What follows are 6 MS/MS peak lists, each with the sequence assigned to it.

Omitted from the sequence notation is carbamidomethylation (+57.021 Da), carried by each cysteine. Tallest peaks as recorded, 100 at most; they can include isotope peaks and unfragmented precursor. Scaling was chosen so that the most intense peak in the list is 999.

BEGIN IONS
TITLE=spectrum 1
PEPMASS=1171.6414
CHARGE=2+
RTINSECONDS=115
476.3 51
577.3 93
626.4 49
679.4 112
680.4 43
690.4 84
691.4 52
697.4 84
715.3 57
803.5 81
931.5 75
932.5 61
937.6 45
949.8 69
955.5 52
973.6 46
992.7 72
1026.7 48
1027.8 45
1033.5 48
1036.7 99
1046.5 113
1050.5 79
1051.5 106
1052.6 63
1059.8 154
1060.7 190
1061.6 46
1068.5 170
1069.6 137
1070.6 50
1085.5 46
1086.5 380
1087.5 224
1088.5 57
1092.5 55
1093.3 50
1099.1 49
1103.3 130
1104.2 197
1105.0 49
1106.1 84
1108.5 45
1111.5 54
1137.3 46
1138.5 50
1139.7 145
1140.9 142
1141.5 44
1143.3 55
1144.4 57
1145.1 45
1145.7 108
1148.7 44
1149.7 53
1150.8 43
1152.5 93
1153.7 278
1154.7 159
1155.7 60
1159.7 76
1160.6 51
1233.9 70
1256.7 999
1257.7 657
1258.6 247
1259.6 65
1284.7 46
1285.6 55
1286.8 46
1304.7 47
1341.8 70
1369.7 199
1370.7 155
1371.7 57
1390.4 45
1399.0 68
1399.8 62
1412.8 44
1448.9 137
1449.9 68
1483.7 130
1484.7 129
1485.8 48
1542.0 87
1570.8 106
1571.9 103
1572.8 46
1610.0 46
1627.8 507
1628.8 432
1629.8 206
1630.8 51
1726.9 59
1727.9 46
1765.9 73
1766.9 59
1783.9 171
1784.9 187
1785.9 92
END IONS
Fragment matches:
476.3 y4
577.3 y5
690.4 y6
803.5 y7
931.5 y8
1046.5 y9
1159.7 y10
1256.7 y11
1369.7 y12
1483.7 y13
1570.8 y14
1627.8 y15
1726.9 y16
1783.9 y17
1092.5 y21 2+
715.3 b8
973.6 b11
1086.5 b12
1141.5 y10-H2O
697.4 b8-H2O
955.5 b11-H2O
1068.5 b12-H2O
1069.6 b12-H2O M+1
1087.5 b12 M+1
1160.6 y10 M+1
1257.7 y11 M+1
1370.7 y12 M+1
1484.7 y13 M+1
1571.9 y14 M+1
1628.8 y15 M+1
1727.9 y16 M+1
1784.9 y17 M+1
Proposed peptides:
* ASISSLGVGSNLPLDQLLTDLTK (confident, 99%)

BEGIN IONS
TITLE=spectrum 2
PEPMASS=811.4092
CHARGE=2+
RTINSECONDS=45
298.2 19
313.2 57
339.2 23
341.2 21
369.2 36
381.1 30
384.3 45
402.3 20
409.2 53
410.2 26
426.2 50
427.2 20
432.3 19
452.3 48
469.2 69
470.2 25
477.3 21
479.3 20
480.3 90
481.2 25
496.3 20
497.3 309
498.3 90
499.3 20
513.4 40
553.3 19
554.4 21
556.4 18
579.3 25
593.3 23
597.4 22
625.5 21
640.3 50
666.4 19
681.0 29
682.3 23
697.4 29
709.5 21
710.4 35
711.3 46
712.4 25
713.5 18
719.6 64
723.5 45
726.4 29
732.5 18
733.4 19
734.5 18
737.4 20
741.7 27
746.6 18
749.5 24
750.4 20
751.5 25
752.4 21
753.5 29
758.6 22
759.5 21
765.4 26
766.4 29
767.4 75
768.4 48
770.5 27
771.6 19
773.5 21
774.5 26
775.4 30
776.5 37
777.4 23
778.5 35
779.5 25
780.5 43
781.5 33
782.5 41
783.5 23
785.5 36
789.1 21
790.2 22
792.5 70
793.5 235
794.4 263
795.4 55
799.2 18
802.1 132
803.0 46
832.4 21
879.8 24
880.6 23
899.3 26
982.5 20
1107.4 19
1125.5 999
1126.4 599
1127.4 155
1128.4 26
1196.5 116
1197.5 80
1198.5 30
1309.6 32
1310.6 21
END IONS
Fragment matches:
477.3 y4
640.3 y5
711.3 y6
899.3 y8
1125.5 y10
1196.5 y11
1309.6 y12
313.2 b3
426.2 b4
497.3 b5
723.5 b7
982.5 b10
794.4 y7-H2O
409.2 b4-NH3
479.3 b5-H2O
480.3 b5-NH3
793.5 b8-NH3
469.2 a5
782.5 a8
802.1 prec-H2O 2+
481.2 b5-NH3 M+1
498.3 b5 M+1
712.4 y6 M+1
1126.4 y10 M+1
1197.5 y11 M+1
1310.6 y12 M+1
Proposed peptides:
* LAQLAPESTAYQSSR (confident, 99%)

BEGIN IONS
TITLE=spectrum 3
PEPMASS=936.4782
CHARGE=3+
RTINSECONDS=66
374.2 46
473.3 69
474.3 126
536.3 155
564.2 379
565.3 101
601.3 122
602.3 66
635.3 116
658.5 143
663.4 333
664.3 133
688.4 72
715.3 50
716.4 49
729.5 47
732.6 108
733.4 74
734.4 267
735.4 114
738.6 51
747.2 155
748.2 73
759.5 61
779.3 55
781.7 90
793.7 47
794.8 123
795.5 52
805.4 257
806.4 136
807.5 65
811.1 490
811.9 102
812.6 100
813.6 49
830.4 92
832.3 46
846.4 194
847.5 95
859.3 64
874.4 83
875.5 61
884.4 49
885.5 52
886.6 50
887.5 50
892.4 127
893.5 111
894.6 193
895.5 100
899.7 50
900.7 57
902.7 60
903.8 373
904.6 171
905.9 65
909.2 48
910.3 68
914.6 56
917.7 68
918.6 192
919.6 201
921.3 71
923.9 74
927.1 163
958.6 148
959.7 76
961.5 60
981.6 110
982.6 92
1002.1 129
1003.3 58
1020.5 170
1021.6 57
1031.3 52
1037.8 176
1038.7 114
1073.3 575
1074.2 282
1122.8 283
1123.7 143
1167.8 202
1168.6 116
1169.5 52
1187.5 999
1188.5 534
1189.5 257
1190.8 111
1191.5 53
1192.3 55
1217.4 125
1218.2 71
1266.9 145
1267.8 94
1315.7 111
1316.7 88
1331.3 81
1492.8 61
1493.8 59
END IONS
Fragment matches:
474.3 y4
374.2 y7 2+
846.4 y8
961.5 y9
1187.5 y11
1315.7 y12
658.5 y12 2+
781.7 y14 2+
894.6 y16 2+
958.6 y17 2+
1002.1 y18 2+
1037.8 y19 2+
1073.3 y20 2+
1122.8 y21 2+
564.2 b5
663.4 b6
734.4 b7
805.4 b8
892.4 b9
1020.5 b10
1492.8 b14
811.1 b15 2+
923.9 b17 2+
981.6 b18 2+
1167.8 b22 2+
1217.4 b23 2+
1266.9 b24 2+
1331.3 b25 2+
874.4 b9-H2O
536.3 a5
747.2 b14 2+ or y7
565.3 b5 M+1
664.3 b6 M+1
735.4 b7 M+1
806.4 b8 M+1
847.5 y8 M+1
1021.6 b10 M+1
1188.5 y11 M+1
1316.7 y12 M+1
1493.8 b14 M+1
Proposed peptides:
* (pyro)-QLAMHVAASKPEFVKPEDVSADVVEK (confident, 99%)

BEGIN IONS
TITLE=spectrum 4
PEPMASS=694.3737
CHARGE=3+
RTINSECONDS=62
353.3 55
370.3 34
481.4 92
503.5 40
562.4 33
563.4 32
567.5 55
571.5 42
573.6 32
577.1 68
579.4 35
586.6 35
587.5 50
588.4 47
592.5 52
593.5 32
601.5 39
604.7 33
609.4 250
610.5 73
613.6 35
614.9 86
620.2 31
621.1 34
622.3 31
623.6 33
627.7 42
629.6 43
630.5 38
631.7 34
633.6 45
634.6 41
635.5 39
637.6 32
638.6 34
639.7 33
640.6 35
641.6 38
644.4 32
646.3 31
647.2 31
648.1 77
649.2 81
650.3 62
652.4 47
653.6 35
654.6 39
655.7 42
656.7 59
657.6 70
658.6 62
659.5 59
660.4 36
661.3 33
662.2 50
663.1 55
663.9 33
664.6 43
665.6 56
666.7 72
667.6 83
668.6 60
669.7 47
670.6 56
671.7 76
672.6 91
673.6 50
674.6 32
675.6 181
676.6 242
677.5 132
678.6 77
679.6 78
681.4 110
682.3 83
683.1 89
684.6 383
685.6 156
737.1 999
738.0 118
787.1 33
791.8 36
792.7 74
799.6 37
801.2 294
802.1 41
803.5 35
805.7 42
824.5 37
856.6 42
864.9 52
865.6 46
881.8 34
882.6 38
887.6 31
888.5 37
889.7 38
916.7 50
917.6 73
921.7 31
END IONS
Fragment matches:
652.4 y6
737.1 y14 2+
801.2 y15 2+
353.3 b3
481.4 b4
609.4 b5
614.9 y17 3+ or y12-H2O 2+
610.5 b5 M+1
Proposed peptides:
* (pyro)-QQLQQPEIQPNAAHLALAK (fairly confident, 90%)

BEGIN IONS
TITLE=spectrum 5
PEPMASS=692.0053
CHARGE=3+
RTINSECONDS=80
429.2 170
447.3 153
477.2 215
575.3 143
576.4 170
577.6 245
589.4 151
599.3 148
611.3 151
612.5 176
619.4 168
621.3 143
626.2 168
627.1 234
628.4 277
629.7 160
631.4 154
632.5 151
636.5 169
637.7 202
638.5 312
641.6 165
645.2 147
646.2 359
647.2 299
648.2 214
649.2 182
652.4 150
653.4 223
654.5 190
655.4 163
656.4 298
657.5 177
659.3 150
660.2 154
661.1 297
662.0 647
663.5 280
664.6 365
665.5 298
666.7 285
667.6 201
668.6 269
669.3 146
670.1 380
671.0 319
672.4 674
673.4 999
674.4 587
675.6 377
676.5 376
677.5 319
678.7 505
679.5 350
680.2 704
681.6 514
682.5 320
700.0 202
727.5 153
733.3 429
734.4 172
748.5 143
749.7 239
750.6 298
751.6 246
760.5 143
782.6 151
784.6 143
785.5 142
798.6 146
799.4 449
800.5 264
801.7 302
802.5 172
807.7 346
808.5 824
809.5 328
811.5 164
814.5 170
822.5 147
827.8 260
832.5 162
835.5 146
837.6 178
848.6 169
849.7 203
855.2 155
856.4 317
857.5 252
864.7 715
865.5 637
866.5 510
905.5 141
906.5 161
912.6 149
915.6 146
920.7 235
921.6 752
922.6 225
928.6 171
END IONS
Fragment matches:
477.2 y5
576.4 y6
822.5 y8
921.6 y9
799.4 b15 2+
856.4 b17 2+
922.6 y9 M+1
Proposed peptides:
* DAGVEPQDVLEVVM(ox)VGGSTR (fairly confident, 90%)

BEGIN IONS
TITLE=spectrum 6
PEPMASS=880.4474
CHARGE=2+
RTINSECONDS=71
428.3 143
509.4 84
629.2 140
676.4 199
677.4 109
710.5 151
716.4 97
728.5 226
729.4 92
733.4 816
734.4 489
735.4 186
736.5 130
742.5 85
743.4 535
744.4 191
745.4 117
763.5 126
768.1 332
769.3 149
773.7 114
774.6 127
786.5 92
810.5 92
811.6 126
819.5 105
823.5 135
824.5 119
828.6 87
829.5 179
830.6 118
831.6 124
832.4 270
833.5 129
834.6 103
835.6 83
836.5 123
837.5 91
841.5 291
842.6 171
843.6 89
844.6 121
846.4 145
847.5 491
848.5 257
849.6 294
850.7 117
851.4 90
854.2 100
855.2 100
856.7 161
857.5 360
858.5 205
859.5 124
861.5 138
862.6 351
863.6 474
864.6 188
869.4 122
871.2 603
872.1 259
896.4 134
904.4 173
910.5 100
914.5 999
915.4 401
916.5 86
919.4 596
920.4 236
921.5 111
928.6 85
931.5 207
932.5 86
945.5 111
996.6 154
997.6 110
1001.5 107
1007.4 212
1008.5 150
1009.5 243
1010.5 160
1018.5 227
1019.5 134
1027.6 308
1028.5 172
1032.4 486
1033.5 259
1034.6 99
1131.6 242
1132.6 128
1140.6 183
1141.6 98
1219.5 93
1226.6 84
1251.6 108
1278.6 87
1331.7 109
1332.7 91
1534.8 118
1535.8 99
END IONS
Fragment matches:
676.4 y6
733.4 y7
832.4 y8
919.4 y9
1032.4 y10
1131.6 y11
629.2 b6
728.5 b7
841.5 b8
928.6 b9
1027.6 b10
1226.6 y12-H2O
710.5 b7-H2O
823.5 b8-H2O
1009.5 b10-H2O
871.2 prec-H2O 2+
677.4 y6 M+1
729.4 b7 M+1
734.4 y7 M+1
833.5 y8 M+1
842.6 b8 M+1
920.4 y9 M+1
1010.5 b10-H2O M+1
1028.5 b10 M+1
1033.5 y10 M+1
1132.6 y11 M+1
Proposed peptides:
* VEDATLVLSVGDDVEAK (fairly confident, 90%)

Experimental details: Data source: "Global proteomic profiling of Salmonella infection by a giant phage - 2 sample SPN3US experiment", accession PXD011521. For digestion, trypsin was used. What were the spectra measured on? LTQ Orbitrap Velos. Fragment masses are of low resolution, good to about 0.5 m/z.